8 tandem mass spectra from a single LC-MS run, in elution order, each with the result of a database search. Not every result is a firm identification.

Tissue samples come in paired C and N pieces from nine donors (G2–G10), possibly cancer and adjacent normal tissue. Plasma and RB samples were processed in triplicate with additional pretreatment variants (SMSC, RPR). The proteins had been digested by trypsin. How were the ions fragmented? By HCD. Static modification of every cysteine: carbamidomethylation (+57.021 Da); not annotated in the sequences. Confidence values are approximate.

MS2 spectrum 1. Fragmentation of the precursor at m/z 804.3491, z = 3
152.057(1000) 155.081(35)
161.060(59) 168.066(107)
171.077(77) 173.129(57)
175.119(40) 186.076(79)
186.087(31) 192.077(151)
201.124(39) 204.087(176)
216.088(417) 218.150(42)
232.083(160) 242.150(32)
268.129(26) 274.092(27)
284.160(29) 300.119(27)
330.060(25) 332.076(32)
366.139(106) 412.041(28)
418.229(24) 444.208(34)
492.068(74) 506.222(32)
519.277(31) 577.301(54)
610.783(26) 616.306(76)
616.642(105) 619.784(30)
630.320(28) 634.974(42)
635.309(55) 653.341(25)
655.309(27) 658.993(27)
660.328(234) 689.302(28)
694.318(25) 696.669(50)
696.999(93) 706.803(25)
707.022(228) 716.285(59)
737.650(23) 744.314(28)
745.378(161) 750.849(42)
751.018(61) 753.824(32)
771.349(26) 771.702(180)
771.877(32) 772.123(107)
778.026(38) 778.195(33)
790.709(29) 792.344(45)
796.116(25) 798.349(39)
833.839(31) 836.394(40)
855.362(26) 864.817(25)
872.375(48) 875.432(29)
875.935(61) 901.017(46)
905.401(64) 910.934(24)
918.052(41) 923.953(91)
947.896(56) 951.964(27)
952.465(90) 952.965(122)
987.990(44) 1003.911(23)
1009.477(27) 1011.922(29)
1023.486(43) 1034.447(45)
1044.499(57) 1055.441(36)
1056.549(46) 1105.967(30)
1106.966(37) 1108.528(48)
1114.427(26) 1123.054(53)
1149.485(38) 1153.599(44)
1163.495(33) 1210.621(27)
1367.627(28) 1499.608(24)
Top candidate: LSTSQDAACKDAEECPETAEAK
Estimated confidence: 0.90
Mass error: -0.4 ppm; Order not shown by the fragments: D6-A12, P16-E17, A19-E20, A21-K22
Peaks accounted for: 745.378 (y7+) | 905.401 (y8+) | 173.129 (a2+) | 947.896 (y17++) | 1034.447 (y9+) | 218.150 (y2+) | 798.349 (p-H2O+++) | 201.124 (b2+) | 1149.485 (y21++) | 1055.441 (y19++) | 1163.495 (y10+) | 753.824 (b14++) | 833.839 (b15++) | 519.277 (y5+) | 1105.967 (y20++) | 1011.922 (y18++) | 284.160 (b3-H2O+) | 689.302 (b13++) | 418.229 (y4+) | 737.650 (y20+++)

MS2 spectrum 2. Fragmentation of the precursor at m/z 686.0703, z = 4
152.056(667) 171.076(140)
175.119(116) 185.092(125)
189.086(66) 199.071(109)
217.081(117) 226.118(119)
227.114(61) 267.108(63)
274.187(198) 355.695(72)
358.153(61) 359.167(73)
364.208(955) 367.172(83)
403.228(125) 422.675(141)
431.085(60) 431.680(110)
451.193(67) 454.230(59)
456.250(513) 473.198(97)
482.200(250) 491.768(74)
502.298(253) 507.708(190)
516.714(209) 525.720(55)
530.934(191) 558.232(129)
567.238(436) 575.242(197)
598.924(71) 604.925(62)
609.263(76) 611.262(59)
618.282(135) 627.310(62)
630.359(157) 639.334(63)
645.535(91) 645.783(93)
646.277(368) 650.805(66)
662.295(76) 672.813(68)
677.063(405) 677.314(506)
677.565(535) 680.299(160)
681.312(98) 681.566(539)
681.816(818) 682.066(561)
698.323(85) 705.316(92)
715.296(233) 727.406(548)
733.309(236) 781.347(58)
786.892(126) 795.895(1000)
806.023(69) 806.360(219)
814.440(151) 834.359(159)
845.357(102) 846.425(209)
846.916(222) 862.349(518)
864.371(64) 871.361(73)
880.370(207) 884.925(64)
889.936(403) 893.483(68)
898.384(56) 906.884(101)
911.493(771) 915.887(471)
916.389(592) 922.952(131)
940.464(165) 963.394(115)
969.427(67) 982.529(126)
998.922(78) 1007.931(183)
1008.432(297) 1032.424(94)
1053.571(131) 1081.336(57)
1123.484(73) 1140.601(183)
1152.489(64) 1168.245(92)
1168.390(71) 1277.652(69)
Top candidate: SRDESASETSTPSEHSAAPSPQVEVR
Estimated confidence: 0.99
Mass error: -0.6 ppm; Order not shown by the fragments: S1-D3, E4-S5, P12-E14
Peaks accounted for: 795.895 (y15++) | 364.208 (y6++) | 681.816 (p-NH3++++) | 911.493 (y8+) | 916.389 (b18++ 13C) | 682.066 (p-NH3++++ 13C) | 727.406 (y6+) | 681.566 (p-H2O++++) | 862.349 (b8+) | 456.250 (y8++) | 915.887 (b18++) | 567.238 (b11-H2O++) | 889.936 (y17++) | 646.277 (b6+) | 1008.432 (b20++ 13C) | 502.298 (y4+) | 482.200 (b9++) | 733.309 (b7+) | 715.296 (b7-H2O+) | 516.714 (b10-H2O++) | 846.425 (y16++) | 880.370 (b17++) | 274.187 (y2+) | 575.242 (b5+) | 530.934 (y15+++) | 1007.931 (b20++) | 1140.601 (y11+) | 940.464 (y18++) | 834.359 (a8+) | 630.359 (y5+) | 814.440 (y7+) | 422.675 (b8-H2O++) | 171.076 (TS-H2O internal) | 618.282 (a6+) | 1053.571 (y10+) | 982.529 (y9+) | 786.892 (y15-H2O++) | 403.228 (y3+) | 185.092 (PS internal) | 226.118 (PQ internal) | 217.081 (ES internal) | 175.119 (y1+) | 963.394 (b9+) | 431.680 (b8++) | 199.071 (ES-H2O internal) | 906.884 (b18-H2O++) | 473.198 (b9-H2O++) | 1032.424 (b10-H2O+) | 705.316 (a7+) | 367.172 (HSAA internal) | 998.922 (b20-H2O++) | 609.263 (PSEHSA internal) | 491.768 (y9++) | 871.361 (b17-H2O++) | 359.167 (b3+) | 355.695 (y6-NH3++) | 1277.652 (y12+) | 893.483 (y8-H2O+) | 451.193 (PSEH internal) | 189.086 (TS internal) | 639.334 (y12++) | 267.108 (EH internal) | 627.310 (y18+++) | 227.114 (b2-NH3+) | 358.153 (b7-H2O++) | 454.230 (PQVE internal) | 525.720 (b10++)

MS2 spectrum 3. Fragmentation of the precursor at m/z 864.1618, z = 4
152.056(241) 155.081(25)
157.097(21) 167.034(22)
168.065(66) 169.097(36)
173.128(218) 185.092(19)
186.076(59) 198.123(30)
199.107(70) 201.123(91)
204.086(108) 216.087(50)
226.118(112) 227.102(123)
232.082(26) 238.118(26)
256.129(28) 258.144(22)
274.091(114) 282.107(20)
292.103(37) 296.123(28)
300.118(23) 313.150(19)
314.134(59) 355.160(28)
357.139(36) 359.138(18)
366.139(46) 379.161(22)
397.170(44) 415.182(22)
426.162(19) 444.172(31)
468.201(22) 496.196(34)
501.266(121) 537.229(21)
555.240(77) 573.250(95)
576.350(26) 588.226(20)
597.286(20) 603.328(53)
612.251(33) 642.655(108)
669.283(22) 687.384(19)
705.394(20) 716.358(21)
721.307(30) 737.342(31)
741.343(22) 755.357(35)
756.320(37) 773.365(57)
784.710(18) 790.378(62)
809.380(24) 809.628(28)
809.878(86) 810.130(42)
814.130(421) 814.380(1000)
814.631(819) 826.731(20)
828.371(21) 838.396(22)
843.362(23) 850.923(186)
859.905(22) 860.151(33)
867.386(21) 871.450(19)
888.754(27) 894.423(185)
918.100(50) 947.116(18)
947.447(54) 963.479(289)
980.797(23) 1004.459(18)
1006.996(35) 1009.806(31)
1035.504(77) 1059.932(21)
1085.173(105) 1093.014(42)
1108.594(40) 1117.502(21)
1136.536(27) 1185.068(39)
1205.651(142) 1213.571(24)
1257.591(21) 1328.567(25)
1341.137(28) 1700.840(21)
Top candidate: SLPESTSAPASGPSDGSPQPCTHPPGPVKEPQEK
Estimated confidence: 0.99
Mass error: +0.8 ppm; Order not shown by the fragments: S1-L2, P3-E4, P9-A10, P18-Q19, P20-H23, P25-E30, P31-K34
Peaks accounted for: 814.380 (y32++++ 13C) | 814.631 (y32++++ 13C2) | 814.130 (y32++++) | 963.479 (y17++) | 173.128 (a2+) | 850.923 (y15++) | 894.423 (y26+++) | 1205.651 (y11+) | 501.266 (y4+) | 642.655 (y17+++) | 1085.173 (y32+++) | 573.250 (PESTSA internal) | 201.123 (b2+) | 1035.504 (y19++) | 790.378 (y22+++) | 314.134 (PES internal) | 773.365 (b8+) | 947.447 (y28+++ 13C) | 603.328 (y11++) | 918.100 (y27+++) | 1093.014 (y20++) | 1108.594 (y10+) | 1185.068 (y22++) | 357.139 (GPSD internal) | 1006.996 (y18++) | 755.357 (b8-H2O+) | 496.196 (PCTH internal) | 860.151 (p-NH3++++ 13C) | 444.172 (PSDGS internal) | 1009.806 (y30+++) | 721.307 (PQPCTH internal) | 355.160 (EPQ internal) | 296.123 (PES-H2O internal) | 1341.137 (y26++) | 256.129 (SAP internal) | 1136.536 (y21++) | 576.350 (PPGPVK internal) | 238.118 (SAP-H2O internal) | 1213.571 (y23++) | 809.380 (y23+++) | 980.797 (y29+++) | 300.118 (PSD internal) | 838.396 (y24+++) | 859.905 (p-NH3++++) | 258.144 (y2-H2O+) | 415.182 (PEST internal) | 1700.840 (y15+) | 597.286 (b6-H2O+) | 282.107 (PSD-H2O internal) | 313.150 (SPQ internal) | 947.116 (y28+++) | 359.138 (PCT internal)

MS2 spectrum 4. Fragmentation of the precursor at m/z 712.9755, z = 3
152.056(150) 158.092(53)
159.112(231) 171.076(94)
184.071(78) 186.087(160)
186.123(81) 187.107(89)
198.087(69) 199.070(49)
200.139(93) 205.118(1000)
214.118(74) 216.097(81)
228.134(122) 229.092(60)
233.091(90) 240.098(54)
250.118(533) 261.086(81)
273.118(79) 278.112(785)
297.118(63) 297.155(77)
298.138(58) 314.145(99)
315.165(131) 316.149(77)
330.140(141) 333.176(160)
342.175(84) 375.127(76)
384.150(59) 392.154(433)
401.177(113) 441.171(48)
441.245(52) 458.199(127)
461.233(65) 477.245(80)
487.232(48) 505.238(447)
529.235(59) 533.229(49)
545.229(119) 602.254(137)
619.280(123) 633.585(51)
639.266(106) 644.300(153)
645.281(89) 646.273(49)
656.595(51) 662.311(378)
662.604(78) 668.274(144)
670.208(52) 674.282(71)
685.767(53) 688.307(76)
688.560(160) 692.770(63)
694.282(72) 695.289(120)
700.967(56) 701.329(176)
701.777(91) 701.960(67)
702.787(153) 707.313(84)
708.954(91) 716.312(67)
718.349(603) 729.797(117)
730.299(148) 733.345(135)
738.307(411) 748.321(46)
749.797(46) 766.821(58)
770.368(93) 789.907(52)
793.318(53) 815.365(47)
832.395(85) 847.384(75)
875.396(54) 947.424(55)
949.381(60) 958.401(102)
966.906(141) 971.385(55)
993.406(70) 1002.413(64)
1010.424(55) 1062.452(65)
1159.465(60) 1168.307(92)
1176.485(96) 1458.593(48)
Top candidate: DNETDQGSNSEKVAEEAGEK
Estimated confidence: 0.60
Close rivals: something else, 0.40
Peaks accounted for: 738.307 (b14++) | 662.311 (y6+) | 333.176 (y3+) | 644.300 (y6-H2O+) | 702.787 (b13++) | 730.299 (b14-NH3++ 13C) | 733.345 (y7+) | 315.165 (y3-H2O+) | 729.797 (b14-NH3++) | 645.281 (y6-NH3+) | 832.395 (y8+) | 707.313 (p-NH3+++) | 316.149 (y3-NH3+) | 694.282 (b13-NH3++) | 716.312 (y7-NH3+) | 1458.593 (b14-NH3+) | 815.365 (y8-NH3+)

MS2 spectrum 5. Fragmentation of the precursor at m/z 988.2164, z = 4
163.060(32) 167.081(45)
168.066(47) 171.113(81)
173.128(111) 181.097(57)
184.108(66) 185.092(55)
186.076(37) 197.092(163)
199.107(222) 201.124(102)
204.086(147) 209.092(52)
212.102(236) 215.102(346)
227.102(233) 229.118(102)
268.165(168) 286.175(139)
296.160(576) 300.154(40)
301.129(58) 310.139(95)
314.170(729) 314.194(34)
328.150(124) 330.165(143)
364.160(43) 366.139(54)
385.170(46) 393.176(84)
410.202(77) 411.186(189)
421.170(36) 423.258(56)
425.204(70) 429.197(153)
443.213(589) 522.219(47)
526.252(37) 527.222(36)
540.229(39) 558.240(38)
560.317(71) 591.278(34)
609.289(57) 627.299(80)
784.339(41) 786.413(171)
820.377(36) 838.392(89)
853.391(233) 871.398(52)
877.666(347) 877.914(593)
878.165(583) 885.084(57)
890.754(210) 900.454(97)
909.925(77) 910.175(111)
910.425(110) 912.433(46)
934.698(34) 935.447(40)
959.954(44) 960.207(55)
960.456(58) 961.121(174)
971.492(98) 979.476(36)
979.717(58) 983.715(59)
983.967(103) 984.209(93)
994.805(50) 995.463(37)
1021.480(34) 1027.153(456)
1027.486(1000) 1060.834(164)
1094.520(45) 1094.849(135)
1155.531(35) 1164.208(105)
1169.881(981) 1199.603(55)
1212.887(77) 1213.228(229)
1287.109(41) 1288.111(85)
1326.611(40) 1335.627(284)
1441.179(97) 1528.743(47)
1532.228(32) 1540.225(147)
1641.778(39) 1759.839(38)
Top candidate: (ac)-ATVEPETTPTPNPPTTEEEKTESNQEVANPEHYIK
Estimated confidence: 0.99
Mass error: -0.6 ppm; Order not shown by the fragments: P5-E6, P11-N12, P14-E22, S23-Q25, E26-V27, P30-E31, Y33-K35
Peaks accounted for: 1027.486 (y27+++ 13C) | 1169.881 (y31+++) | 314.170 (b3+) | 443.213 (b4+) | 296.160 (b3-H2O+) | 1027.153 (y27+++) | 215.102 (b2+) | 1335.627 (y23++) | 212.102 (PN internal) | 853.391 (b8-H2O+) | 227.102 (EP internal) | 1213.228 (y32+++ 13C) | 199.107 (TP internal) | 890.754 (y23+++) | 961.121 (y25+++) | 786.413 (y6+) | 1060.834 (y28+++) | 197.092 (b2-H2O+) | 429.197 (PETT internal) | 1540.225 (y27++) | 330.165 (TVE internal) | 286.175 (a3+) | 1094.849 (y29+++ 13C) | 328.150 (PET internal) | 173.128 (TV-CO internal) | 910.175 (y32++++ 13C) | 910.425 (y32++++ 13C2) | 983.967 (p-NH3++++) | 201.124 (TV internal) | 229.118 (VE internal) | 971.492 (y8+) | 900.454 (y7+) | 1441.179 (y25++) | 310.139 (PET-H2O internal) | 984.209 (p-NH3++++ 13C) | 171.113 (VA internal) | 627.299 (PETTPT internal) | 410.202 (PTPN internal) | 909.925 (y32++++) | 1212.887 (y32+++) | 560.317 (y4+) | 425.204 (b4-H2O+) | 184.108 (PN-CO internal) | 983.715 (p-H2O++++) | 301.129 (HY internal) | 960.456 (y34++++ 13C2) | 181.097 (TP-H2O internal) | 423.258 (y3+) | 1199.603 (y10+) | 960.207 (y34++++ 13C) | 871.398 (b8+) | 209.092 (EP-H2O internal) | 994.805 (y26+++) | 1528.743 (y13+) | 1094.520 (y29+++) | 959.954 (y34++++) | 364.160 (PEH internal) | 1287.109 (y22++) | 935.447 (y16-NH3++) | 1326.611 (y23-H2O++) | 300.154 (TTP internal) | 558.240 (PTTEE internal) | 526.252 (PETTP internal) | 527.222 (PEHY internal)

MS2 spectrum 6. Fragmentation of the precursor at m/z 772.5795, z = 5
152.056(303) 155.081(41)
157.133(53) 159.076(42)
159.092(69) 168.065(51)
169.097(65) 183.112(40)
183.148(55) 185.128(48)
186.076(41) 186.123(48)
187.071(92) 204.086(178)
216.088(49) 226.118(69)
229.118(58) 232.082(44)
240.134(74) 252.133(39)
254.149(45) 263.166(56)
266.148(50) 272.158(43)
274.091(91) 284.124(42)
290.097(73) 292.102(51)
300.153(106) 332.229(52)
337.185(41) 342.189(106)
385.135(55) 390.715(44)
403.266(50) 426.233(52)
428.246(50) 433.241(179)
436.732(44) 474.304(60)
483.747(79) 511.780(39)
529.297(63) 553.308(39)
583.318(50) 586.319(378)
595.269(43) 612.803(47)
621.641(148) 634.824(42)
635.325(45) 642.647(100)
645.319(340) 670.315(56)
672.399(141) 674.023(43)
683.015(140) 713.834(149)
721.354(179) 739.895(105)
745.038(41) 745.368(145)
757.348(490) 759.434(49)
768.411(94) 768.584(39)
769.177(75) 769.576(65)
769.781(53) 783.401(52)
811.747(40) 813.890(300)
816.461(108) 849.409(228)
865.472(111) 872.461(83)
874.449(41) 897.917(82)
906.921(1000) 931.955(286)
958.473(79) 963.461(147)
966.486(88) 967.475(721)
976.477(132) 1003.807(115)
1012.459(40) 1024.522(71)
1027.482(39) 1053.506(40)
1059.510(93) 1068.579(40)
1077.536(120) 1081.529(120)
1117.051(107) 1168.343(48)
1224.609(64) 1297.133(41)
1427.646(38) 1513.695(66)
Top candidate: KEGITGPPADSSKPIGPDDAIDALSSDFTCGSPTAAGKK
Estimated confidence: 0.99
Mass error: -0.5 ppm; Order not shown by the fragments: K1-I4, S12-K13, P14-I15, P17-D18, P33-T34, G37-K39
Peaks accounted for: 906.921 (y18++) | 967.475 (b20++) | 757.348 (y15++) | 586.319 (b6+) | 645.319 (b20+++) | 813.890 (y16++) | 931.955 (b19++) | 849.409 (y17++) | 721.354 (b22+++) | 713.834 (y14++) | 621.641 (b19+++) | 963.461 (y19++) | 672.399 (y7+) | 683.015 (b21+++) | 976.477 (y10+) | 1077.536 (y11+) | 1081.529 (b22++) | 816.461 (y9+) | 1117.051 (b23++) | 342.189 (b7++) | 300.153 (EGI internal) | 739.895 (b15++) | 642.647 (y19+++) | 768.411 (b16++) | 1059.510 (y32+++) | 187.071 (EG internal) | 966.486 (b10+) | 897.917 (y18-H2O++) | 483.747 (b10++) | 958.473 (y10-H2O+) | 769.177 (p-NH3^5) | 240.134 (b2-H2O+) | 290.097 (DSS internal) | 1513.695 (y15+) | 169.097 (PA internal) | 1224.609 (y12+) | 529.297 (b5+) | 474.304 (y5+) | 229.118 (ID internal) | 670.315 (y13++) | 385.135 (GPDD internal) | 157.133 (AI-CO internal) | 332.229 (y3+) | 426.233 (b9++) | 428.246 (b4+) | 266.148 (PPA internal) | 403.266 (y4+) | 759.434 (y8+) | 185.128 (AI internal) | 186.123 (GK internal) | 612.803 (y12++) | 254.149 (GIT-H2O internal) | 635.325 (b13++ 13C) | 390.715 (b8++) | 595.269 (PIGPDD internal) | 272.158 (GIT internal) | 634.824 (b13++) | 159.076 (TG internal) | 284.124 (PAD internal) | 745.038 (b23+++) | 155.081 (GP internal) | 874.449 (b18++) | 811.747 (b25+++) | 1053.506 (b11+) | 252.133 (GPP internal)

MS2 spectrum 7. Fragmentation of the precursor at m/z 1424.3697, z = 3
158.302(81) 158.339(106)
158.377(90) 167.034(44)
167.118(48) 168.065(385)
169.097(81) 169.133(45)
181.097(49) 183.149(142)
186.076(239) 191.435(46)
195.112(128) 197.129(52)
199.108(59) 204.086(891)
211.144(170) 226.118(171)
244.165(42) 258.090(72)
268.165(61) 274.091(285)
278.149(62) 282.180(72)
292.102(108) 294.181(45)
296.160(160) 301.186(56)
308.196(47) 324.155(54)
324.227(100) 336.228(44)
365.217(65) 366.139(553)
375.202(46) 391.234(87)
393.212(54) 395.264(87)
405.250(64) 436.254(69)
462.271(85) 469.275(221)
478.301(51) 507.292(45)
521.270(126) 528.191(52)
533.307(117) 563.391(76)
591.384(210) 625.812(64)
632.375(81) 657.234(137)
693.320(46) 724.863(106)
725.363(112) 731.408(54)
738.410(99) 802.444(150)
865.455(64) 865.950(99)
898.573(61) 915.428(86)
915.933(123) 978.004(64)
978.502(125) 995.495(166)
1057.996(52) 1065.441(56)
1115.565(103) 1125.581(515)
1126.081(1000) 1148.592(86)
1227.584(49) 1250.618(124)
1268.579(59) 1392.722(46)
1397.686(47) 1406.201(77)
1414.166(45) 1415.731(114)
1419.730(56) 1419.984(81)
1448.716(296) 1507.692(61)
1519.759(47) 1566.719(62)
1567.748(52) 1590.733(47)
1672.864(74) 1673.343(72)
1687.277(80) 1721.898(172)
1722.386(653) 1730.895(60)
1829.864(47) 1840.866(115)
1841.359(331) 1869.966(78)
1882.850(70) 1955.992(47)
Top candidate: APVPLLPPLPPPPPEPESSEDPTSPPEPQDLSSSVCKEEK
Estimated confidence: 0.60
Close rivals: something else, 0.40
Peaks accounted for: 1841.359 (y34++ 13C) | 591.384 (b6+) | 915.933 (y16++ 13C) | 1840.866 (y34++) | 915.428 (y16++) | 169.097 (b2+) | 1687.277 (y31++) | 563.391 (a6+) | 365.217 (b4+) | 268.165 (b3+) | 898.573 (b9+) | 1057.996 (y19++) | 478.301 (b5+) | 1829.864 (y16+) | 693.320 (y5+)

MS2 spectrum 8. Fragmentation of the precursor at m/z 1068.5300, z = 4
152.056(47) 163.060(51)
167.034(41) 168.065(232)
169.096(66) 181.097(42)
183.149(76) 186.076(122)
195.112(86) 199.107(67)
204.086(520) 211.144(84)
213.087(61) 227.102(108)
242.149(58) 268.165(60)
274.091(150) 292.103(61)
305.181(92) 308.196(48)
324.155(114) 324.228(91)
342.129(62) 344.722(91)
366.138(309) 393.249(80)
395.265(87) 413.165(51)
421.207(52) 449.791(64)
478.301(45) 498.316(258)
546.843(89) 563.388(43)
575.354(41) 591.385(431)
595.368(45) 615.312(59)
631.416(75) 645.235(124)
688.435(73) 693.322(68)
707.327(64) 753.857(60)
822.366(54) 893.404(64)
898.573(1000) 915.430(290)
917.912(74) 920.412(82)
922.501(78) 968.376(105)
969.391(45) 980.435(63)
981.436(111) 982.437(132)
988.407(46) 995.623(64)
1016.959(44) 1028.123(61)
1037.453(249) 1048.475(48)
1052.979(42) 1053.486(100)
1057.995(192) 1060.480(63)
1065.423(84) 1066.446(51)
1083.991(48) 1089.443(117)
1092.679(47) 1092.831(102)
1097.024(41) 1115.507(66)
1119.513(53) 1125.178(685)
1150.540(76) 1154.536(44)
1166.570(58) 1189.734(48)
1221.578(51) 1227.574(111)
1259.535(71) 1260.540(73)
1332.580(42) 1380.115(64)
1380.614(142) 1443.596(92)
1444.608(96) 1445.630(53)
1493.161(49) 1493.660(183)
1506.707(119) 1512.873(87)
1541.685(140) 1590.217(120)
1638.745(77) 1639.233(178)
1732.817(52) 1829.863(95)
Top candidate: APVPLLPPLPPPPPEPESSEDPTSPPEPQDLSSSVCKEEK
Estimated confidence: 0.85
Close rivals: PAVPLLPPLPPPPPEPESSEDPTSPPEPQDLSSSVCKEEK, 0.15
Mass error: +0.7 ppm; Order not shown by the fragments: A1-P2, P4-L5, P8-L9, P14-E15, P16-E20, P22-S24, P26-E27, P28-D30, S32-V35, C36-K40
Peaks accounted for, taking the likeliest candidate: 898.573 (b9+) | 1125.178 (y31+++) | 591.385 (b6+) | 915.430 (y16++) | 1057.995 (y19++) | 1639.233 (y30++ 13C) | 1380.614 (y25++ 13C) | 1541.685 (y28++) | 645.235 (PESSED internal) | 1590.217 (y29++) | 1506.707 (y13+) | 324.155 (PPE internal) | 1227.574 (y34+++) | 227.102 (PE internal) | 1092.831 (y30+++) | 1053.486 (y9+) | 1829.863 (y16+) | 324.228 (PLL internal) | 1512.873 (b15+) | 195.112 (PP internal) | 211.144 (PL internal) | 920.412 (y25+++) | 1638.745 (y30++) | 183.149 (PL-CO internal) | 631.416 (PLLPPL internal) | 688.435 (b7+) | 693.322 (y5+) | 199.107 (PT internal) | 169.096 (b2+) | 1115.507 (y20++) | 1380.115 (y25++) | 995.623 (b10+) | 1060.480 (y29+++) | 342.129 (EDP internal) | 1028.123 (y28+++) | 213.087 (DP internal) | 268.165 (b3+) | 753.857 (y13++) | 615.312 (PPPPPE internal) | 1166.570 (y10+) | 1732.817 (y15+) | 421.207 (PPPE internal) | 1493.161 (y27++) | 1189.734 (b12+) | 308.196 (LPP internal) | 1092.679 (b11+) | 478.301 (b5+) | 563.388 (a6+) | 181.097 (PT-H2O internal)